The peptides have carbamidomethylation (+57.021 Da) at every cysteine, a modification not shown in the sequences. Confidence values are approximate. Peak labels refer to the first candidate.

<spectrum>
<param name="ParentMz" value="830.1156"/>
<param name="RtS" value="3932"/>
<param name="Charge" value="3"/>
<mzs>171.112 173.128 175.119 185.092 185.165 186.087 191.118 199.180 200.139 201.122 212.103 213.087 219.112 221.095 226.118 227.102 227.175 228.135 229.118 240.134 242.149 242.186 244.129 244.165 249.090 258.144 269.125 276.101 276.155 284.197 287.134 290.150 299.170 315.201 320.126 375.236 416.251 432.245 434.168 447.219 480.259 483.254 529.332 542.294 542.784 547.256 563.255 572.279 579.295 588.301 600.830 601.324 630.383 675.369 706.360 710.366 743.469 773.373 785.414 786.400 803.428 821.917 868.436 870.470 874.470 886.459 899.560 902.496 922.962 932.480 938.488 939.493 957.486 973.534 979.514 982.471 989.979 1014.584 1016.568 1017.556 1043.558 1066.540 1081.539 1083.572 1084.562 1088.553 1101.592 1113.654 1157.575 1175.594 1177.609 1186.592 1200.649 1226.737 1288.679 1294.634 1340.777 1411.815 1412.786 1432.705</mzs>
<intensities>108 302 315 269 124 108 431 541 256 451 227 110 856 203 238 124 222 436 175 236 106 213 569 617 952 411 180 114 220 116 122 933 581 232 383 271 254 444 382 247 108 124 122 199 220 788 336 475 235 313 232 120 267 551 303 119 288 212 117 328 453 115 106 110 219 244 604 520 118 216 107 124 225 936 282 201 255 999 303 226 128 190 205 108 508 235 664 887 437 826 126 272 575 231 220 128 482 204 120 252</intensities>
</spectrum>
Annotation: 191.118 = a2 | 219.112 = b2 | 258.144 = y2-18 | 276.155 = y2 | 290.150 = b3 | 299.170 = int. VQA | 432.245 = y4 | 542.294 = y10-18^2 | 542.784 = y10-17^2 | 579.295 = b11-18^2 | 588.301 = b11^2 | 600.830 = y11^2 | 675.369 = y6 | 785.414 = y7-18 | 786.400 = y7-17 | 803.428 = y7 | 874.470 = b8 | 902.496 = y8 | 922.962 = y17^2 | 973.534 = b9 | 979.514 = y18^2 | 1043.558 = y19^2 | 1083.572 = y10-18 | 1084.562 = y10-17 | 1088.553 = b10 | 1101.592 = y10 | 1157.575 = b11-18 | 1175.594 = b11 | 1200.649 = y11 | 1288.679 = b12
Candidate: FAALKLDDVDSIVQAVQKDGVEK [0.99]
Mods: none
Theoretical neutral mass: 2487.3221 Da
Precursor mass error: +1.2 ppm
Backbone bonds with an ion: 16 of 22
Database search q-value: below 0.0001
Source protein: Uncharacterized protein (PTTT1_LOCUS14250, A0A8J9S3Q2)
Stretches of unproven order: F1-A2, Q14-A15, K18-D19, G20-V21, E22-K23

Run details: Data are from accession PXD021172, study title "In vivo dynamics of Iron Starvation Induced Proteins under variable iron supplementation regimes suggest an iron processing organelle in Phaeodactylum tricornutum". Material from Phaeodactylum tricornutum was analysed. Experimental condition: material: cells. Protease used: trypsin. The spectra were recorded on Q Exactive Plus.